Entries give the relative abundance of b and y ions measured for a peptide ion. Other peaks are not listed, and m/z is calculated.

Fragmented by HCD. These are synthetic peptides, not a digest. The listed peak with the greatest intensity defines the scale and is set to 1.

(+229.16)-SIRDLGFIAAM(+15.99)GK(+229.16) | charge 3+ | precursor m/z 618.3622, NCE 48
[293.697,0.20] (b3++)
[317.202,0.68] (b1)
[351.211,0.80] (b4++)
[376.276,0.57] (y1)
[430.286,0.39] (b2)
[433.297,1.00] (y2)
[436.264,0.32] (b6++)
[509.798,0.36] (b7++)
[566.340,0.14] (b8++)
[586.387,0.14] (b3)
[601.858,0.11] (b9++)
[701.414,0.18] (b4)
[835.491,0.16] (y6)
[871.520,0.20] (b6)
[1018.588,0.27] (b7)

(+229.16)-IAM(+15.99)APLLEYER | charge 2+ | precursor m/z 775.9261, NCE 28
[175.119,0.66] (y1)
[304.162,0.05] (y2)
[343.254,1.00] (b1)
[414.291,0.50] (b2)
[467.225,0.52] (y3)
[561.327,0.20] (b3)
[596.267,0.06] (y4)
[632.364,0.33] (b4)
[842.501,0.14] (b6)
[919.488,0.34] (y7)
[955.585,0.12] (b7)
[990.525,0.22] (y8)
[1084.627,0.24] (b8)
[1137.561,0.11] (y9)
[1208.598,0.25] (y10)
[1247.691,0.05] (b9)
[1376.733,0.12] (b10)

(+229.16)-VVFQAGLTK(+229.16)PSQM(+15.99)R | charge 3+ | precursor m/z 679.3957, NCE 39
[175.119,0.47] (y1)
[329.239,1.00] (b1)
[428.307,0.73] (b2)
[575.375,0.47] (b3)
[634.298,0.07] (y5)
[701.945,0.53] (b9++)
[703.434,0.33] (b4)
[774.471,0.20] (b5)
[793.987,0.07] (b11++)
[831.493,0.33] (b6)
[858.016,0.07] (b12++)
[944.577,0.07] (b7)

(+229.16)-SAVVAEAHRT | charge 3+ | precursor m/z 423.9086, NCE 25
[207.116,0.05] (y3++)
[242.635,0.14] (y4++)
[276.167,0.05] (y2)
[307.156,0.09] (y5++)
[342.675,0.27] (y6++)
[388.239,0.21] (b2)
[392.209,0.09] (y7++)
[413.226,0.26] (y3)
[484.263,0.39] (y4)
[487.308,1.00] (b3)
[497.780,0.02] (b8++)
[586.376,0.54] (b4)
[613.305,0.41] (y5)
[657.413,0.23] (b5)
[684.342,0.50] (y6)
[783.411,0.04] (y7)
[786.456,0.10] (b6)
[857.493,0.02] (b7)

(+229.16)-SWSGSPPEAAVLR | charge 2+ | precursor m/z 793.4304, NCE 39
[175.119,1.00] (y1)
[288.203,0.16] (y2)
[317.202,0.98] (b1)
[387.271,0.07] (y3)
[426.751,0.04] (y8++)
[458.309,0.07] (y4)
[503.282,0.29] (b2)
[529.346,0.58] (y5)
[590.314,0.22] (b3)
[647.335,0.30] (b4)
[658.388,0.04] (y6)
[734.367,0.95] (b5)
[755.441,0.09] (y7)
[852.494,0.39] (y8)
[939.526,0.05] (y9)
[996.547,0.14] (y10)
[1057.515,0.08] (b8)
[1083.579,0.17] (y11)
[1128.552,0.07] (b9)
[1199.589,0.06] (b10)
[1269.659,0.09] (y12)

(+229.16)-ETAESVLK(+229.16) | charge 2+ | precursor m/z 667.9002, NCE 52
[359.213,1.00] (b1)
[376.276,0.33] (y1)
[460.260,0.50] (b2)
[489.360,0.13] (y2)
[531.298,0.31] (b3)
[588.428,0.02] (y3)
[660.340,0.39] (b4)
[675.460,0.02] (y4)
[747.372,0.16] (b5)
[846.441,0.01] (b6)

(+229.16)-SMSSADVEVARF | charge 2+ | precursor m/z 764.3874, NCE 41
[317.202,0.33] (b1)
[393.224,0.06] (y3)
[448.243,0.18] (b2)
[492.293,0.25] (y4)
[535.275,0.14] (b3)
[622.307,0.17] (b4)
[681.848,0.05] (b11++)
[693.344,0.14] (b5)
[720.404,0.52] (y6)
[808.371,1.00] (b6)
[906.468,0.06] (y8)
[907.439,0.28] (b7)
[1036.482,0.34] (b8)

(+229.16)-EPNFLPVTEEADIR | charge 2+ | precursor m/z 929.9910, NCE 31
[175.119,0.12] (y1)
[288.203,1.00] (y2)
[359.213,0.68] (b1)
[403.230,0.02] (y3)
[456.266,0.02] (b2)
[474.267,0.06] (y4)
[570.308,0.05] (b3)
[603.310,0.06] (y5)
[717.377,0.15] (b4)
[732.352,0.01] (y6)
[750.888,0.02] (y13++)
[830.461,0.28] (b5)
[833.400,0.02] (y7)
[1026.582,0.04] (b7)
[1029.521,0.23] (y9)
[1142.605,0.04] (y10)
[1256.672,0.01] (b9)
[1289.674,0.02] (y11)
[1500.769,0.08] (y13)
[1571.779,0.03] (b12)